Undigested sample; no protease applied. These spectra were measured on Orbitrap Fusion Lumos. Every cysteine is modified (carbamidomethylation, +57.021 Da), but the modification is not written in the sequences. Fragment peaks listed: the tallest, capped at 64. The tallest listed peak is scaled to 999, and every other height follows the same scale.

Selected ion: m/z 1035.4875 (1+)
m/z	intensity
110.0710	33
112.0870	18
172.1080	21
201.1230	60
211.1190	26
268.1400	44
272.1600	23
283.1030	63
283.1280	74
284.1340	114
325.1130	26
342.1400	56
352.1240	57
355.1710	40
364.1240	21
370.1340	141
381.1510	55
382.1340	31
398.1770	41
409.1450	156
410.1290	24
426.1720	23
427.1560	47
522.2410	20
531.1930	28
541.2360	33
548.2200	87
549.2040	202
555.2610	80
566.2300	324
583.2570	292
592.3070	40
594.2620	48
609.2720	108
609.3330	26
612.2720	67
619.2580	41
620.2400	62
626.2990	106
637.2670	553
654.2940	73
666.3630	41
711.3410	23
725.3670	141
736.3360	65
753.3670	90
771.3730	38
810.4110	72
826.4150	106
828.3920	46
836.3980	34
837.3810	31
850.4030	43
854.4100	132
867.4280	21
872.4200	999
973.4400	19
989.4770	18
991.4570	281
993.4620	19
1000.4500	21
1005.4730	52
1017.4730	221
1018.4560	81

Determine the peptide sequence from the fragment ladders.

Precursor at m/z 1035.4875 and 1+, hence neutral mass 1034.480 Da.

Starting from water plus a proton (19.018), the y series reads from the C-terminus:
y2 283.1280: +264.1102 = a gap consistent with T + Y
y(n) 609.3330: +326.2050 = an unread stretch
y(n) 867.4280: +258.0950 = perhaps E + E
From the end of the y ladder to the whole peptide (MH+): 168.06 = an unread stretch

b series, read from the N-terminus, starting from a proton (1.007):
b(n) 283.1030: +282.0957 = an unread stretch
b(n) 370.1340: +87.0310 = S
b(n) 427.1560: +57.0220 = G
b(n) 583.2570: +156.1010 = R
b(n) 654.2940: +71.0370 = A
b(n) 753.3670: +99.0730 = V
b(n) 854.4100: +101.0430 = T
Final b -> MH+ less water: 163.07 = Y

b 283.1030 plus y 867.4280 differs from the neutral mass plus two protons by 114.04 = N

Partial sequence: [gap 168.06]NSGRAVTY.

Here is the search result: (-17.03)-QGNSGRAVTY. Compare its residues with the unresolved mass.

- (-17.03)-QG: calculated 168.053, observed 168.06
Peptide mass: 1034.478 Da (calculated).

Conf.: 99%
What each peak is: 112.0870 [R-NH3 immonium]; 201.1230 [VT internal]; 272.1600 [AVT internal]; 283.1030 [b3+]; 283.1280 [y2+]; 342.1400 [a4+]; 370.1340 [b4+]; 409.1450 [b5-H2O+]; 410.1290 [b5-NH3+]; 427.1560 [b5+]; 555.2610 [a6+]; 566.2300 [b6-NH3+]; 583.2570 [b6+]; 592.3070 [y5-NH3+]; 609.3330 [y5+]; 626.2990 [a7+]; 637.2670 [b7-NH3+]; 654.2940 [b7+]; 725.3670 [a8+]; 736.3360 [b8-NH3+]; 753.3670 [b8+]; 826.4150 [a9+]; 836.3980 [b9-H2O+]; 837.3810 [b9-NH3+]; 850.4030 [y8-NH3+]; 854.4100 [b9+]; 867.4280 [y8+]; 1017.4730 [precursor-H2O+]; 1018.4560 [precursor-NH3+]